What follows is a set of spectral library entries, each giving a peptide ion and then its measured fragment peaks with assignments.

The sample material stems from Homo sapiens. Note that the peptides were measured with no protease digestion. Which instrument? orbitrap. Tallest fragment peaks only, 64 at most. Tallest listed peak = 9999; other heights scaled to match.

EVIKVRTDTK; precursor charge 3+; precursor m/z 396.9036
792.449[9999]
129.103[7299] <y1-H2O+>
86.097[5224] <imm. L/I>
923.533[4970] <b8-H2O+>
248.161[3964] <y2+>
84.081[3940] <imm. K-NH3>
1170.684[3855]
183.114[2761]
201.124[2744] <a2+>
847.491[2654] <y7+>
369.225[2430]
600.349[2008]
960.584[1830] <y8+>
713.431[1819]
175.119[1666]
147.113[1571] <y1+>
472.252[1462] <internal VRTD>
297.672[1380]
699.425[1326]
110.072[1310]
120.081[1304]
84.044[1237] <imm. E-H2O>
226.119[1178]
102.055[1125] <a1+>
489.279[1121]
130.086[1060] <y1-NH3+>
941.536[982] <b8+>
1042.589[978] <b9+>
136.076[946]
594.334[778]
197.129[768]
719.405[751] <y6+>
1074.577[666]
115.087[653]
173.091[613] <y3-H2O++>
463.260[610]
230.150[607] <y2-H2O+>
360.204[557] <y6++>
492.243[556]
379.018[532]
229.118[503] <b2+>
287.151[492]
357.219[481]
602.358[469]
315.177[465]
173.129[456]
155.082[445]
211.108[444] <b2-H2O+>
116.071[433] <y2-NH3++>
373.180[427] <internal RTD>
112.087[352] <imm. R-NH3>
364.538[342]
450.246[316]
289.159[303]
101.072[296]
388.227[286]
379.213[276]
189.087[259]
187.108[258]
88.040[253] <imm. D>
190.051[250]
215.139[245]
701.389[244] <y6-H2O+>
242.187[242]
Conf.: 99%

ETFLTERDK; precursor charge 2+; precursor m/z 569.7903
648.331[9999] <y5+>
908.487[8744] <y7+>
761.415[7597] <y6+>
1120.565[7563]
1138.589[6284]
120.081[4892] <imm. F>
86.097[3198] <imm. L/I>
213.087[2263] <b2-H2O+>
360.155[2029] <b3-H2O+>
547.285[1922] <y4+>
1009.535[1789] <y8+>
1102.568[1533]
185.093[1355]
231.097[1207] <b2+>
203.103[1161] <a2+>
129.103[1123] <y1-H2O+>
84.082[1074] <imm. K-NH3>
175.120[979]
418.243[924] <y3+>
233.165[900]
201.123[890]
197.129[890]
520.225[869]
140.071[796]
342.145[750]
630.322[750] <y5-H2O+>
724.375[638]
378.167[634] <b3+>
890.473[612] <y7-H2O+>
136.076[560]
102.056[557] <a1+>
314.151[538]
633.320[517]
743.396[516]
221.129[501] <internal TF-CO>
992.471[481] <b8+>
595.282[479]
780.388[467]
130.086[458] <y1-NH3+>
147.113[457] <y1+>
84.044[447] <imm. E-H2O>
195.076[442]
110.072[438]
317.145[435]
551.265[426]
187.108[397]
631.311[395] <y5-NH3+>
169.134[388]
373.172[376]
249.124[371] <internal TF>
537.295[352]
158.081[342]
552.290[341]
744.390[328] <y6-NH3+>
837.462[317]
167.082[307]
520.783[304]
560.271[304]
296.197[296]
324.669[285] <y5++>
423.198[283]
530.255[283] <y4-NH3+>
459.221[270]
490.792[267]
Conf.: 99%

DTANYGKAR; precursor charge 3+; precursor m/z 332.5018
594.335[9999] <y5+>
431.274[7465] <y4+>
779.414[6528] <y7+>
144.066[6074]
708.381[5795] <y6+>
88.040[4223] <a1+>
189.087[4167] <a2+>
136.076[3447] <imm. Y>
691.352[3291] <y6-NH3+>
246.156[2724] <y2+>
74.061[2536] <imm. T>
186.087[2458] <internal AN>
931.475[1650]
762.384[1629] <y7-NH3+>
250.119[1367]
129.102[1326]
175.120[1230] <y1+>
126.056[1123]
374.251[1119] <y3+>
217.083[1102] <b2+>
315.193[1060]
173.093[998] <internal TA>
171.077[993]
297.488[976]
84.045[959]
186.113[957]
141.066[954]
302.664[933]
211.117[911]
155.082[895] <internal TA-H2O>
169.061[895]
145.097[863] <internal TA-CO>
719.348[849]
84.082[815] <imm. K-NH3>
627.328[792]
789.402[735]
271.142[734]
129.066[695]
70.030[609]
360.177[590]
199.072[571] <b2-H2O+>
673.342[546]
70.066[536]
433.287[506]
158.094[502] <y1-NH3+>
183.077[496]
604.326[487]
104.071[460]
159.077[446]
86.061[415]
342.198[386]
127.087[370]
209.056[362]
457.289[362]
880.465[355] <y8+>
414.249[344] <y4-NH3+>
210.113[335]
72.082[333]
359.688[320]
199.145[303]
86.098[273]
744.380[267]
72.045[262]
101.072[250]
Conf.: 99%